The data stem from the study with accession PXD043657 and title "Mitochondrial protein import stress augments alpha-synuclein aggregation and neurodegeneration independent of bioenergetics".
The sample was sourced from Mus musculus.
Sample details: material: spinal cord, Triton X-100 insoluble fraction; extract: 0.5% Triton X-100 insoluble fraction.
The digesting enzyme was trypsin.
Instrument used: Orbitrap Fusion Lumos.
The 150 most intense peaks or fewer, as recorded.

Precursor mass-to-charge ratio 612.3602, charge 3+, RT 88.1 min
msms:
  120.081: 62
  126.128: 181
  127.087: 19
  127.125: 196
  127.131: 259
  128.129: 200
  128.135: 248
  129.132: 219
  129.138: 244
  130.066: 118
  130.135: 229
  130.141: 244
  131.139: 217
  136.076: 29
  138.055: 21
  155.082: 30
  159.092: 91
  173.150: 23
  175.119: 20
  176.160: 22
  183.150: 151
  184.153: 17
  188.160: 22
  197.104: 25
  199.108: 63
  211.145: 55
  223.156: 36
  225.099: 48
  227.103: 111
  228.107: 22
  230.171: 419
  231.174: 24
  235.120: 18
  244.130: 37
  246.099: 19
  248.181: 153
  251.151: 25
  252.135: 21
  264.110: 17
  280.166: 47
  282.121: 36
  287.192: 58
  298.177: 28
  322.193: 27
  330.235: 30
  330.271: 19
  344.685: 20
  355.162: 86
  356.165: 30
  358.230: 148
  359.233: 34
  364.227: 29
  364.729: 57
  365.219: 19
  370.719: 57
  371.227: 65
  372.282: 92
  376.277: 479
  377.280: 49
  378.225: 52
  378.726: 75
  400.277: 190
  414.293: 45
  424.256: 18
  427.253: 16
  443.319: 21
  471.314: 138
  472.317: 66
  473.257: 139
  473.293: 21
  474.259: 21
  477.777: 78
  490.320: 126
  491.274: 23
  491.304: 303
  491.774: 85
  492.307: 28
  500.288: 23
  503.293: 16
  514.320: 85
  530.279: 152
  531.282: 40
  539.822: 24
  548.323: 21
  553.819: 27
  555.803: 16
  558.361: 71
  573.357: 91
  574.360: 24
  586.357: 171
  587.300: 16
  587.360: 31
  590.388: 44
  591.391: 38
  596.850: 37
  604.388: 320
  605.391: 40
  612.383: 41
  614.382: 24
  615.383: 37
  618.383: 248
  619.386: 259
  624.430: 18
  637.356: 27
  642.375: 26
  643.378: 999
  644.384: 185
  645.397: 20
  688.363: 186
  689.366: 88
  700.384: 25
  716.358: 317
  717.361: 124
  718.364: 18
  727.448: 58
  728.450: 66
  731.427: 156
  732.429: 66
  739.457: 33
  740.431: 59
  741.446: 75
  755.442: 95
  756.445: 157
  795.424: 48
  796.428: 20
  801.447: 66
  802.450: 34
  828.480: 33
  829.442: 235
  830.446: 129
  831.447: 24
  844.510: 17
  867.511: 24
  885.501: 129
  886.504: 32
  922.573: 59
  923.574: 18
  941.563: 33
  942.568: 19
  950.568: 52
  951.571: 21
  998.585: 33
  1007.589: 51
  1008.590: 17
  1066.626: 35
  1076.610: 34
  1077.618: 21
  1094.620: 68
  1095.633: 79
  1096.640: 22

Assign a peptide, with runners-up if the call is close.
(+229.16)-GLWGPPIGSHLDK(+229.16)
Reliability: confident

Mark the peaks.
126.128 reporter ion | 127.125 reporter ion | 127.131 reporter ion | 128.129 reporter ion | 128.135 reporter ion | 129.132 reporter ion | 129.138 reporter ion | 130.135 reporter ion | 130.141 reporter ion | 131.139 reporter ion | 159.092 imm W | 230.171 whole tag | 231.174 whole tag 13C | 252.135 int. GPP | 264.110 int. GSH-H2O | 282.121 int. GSH | 287.192 b1 | 365.219 int. GPPI | 371.227 y4²⁺ | 372.282 a2 | 376.277 y1 | 377.280 y1 13C | 400.277 b2 | 473.293 y2-H2O | 491.304 y2 | 492.307 y2 13C | 548.323 y8²⁺ | 558.361 a3 | 586.357 b3 | 587.360 b3 13C | 596.850 y9²⁺ | 604.388 y3 | 605.391 y3 13C | 615.383 a4 | 643.378 b4 | 644.384 b4 13C | 740.431 b5 | 741.446 y4 | 828.480 y5 | 885.501 y6 | 886.504 y6 13C | 922.573 a7 | 923.574 a7 13C | 950.568 b7 | 951.571 b7 13C | 998.585 y7 | 1007.589 b8 | 1008.590 b8 13C | 1066.626 a9 | 1076.610 b9-H2O | 1077.618 b9-H2O 13C | 1094.620 b9 | 1095.633 y8 | 1096.640 y8 13C

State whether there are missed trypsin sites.
No site was missed.